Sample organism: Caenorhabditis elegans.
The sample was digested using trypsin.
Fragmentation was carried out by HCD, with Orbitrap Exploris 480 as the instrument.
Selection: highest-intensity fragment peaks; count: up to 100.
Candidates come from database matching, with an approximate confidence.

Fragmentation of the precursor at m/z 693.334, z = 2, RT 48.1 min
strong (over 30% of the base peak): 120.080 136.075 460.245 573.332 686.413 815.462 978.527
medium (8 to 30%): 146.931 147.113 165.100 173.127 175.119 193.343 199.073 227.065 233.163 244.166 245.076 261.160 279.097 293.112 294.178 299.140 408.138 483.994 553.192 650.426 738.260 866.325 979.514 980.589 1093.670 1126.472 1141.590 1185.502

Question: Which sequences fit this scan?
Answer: {"EDYYELLGVER": 0.99}

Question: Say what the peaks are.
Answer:
  175.12 y1
  460.25 y4
  573.33 y5
  686.41 y6
  815.46 y7
  978.53 y8
  1141.59 y9
  245.08 b2
  408.14 b3
  227.07 b2-18
  553.19 b4-18
  279.10 internal-DY
  293.11 internal-YE
  136.08 immonium Y

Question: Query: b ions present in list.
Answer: b2 and b3.

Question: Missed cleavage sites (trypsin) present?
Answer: None.

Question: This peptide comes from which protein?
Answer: DnaJ homolog subfamily C member 10 (dnj-27, Q9XWE1), residues 19 to 29.

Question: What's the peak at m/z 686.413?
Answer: mz=686.413; ion=y6; description=the last 6 residues (LLGVER), charge 1+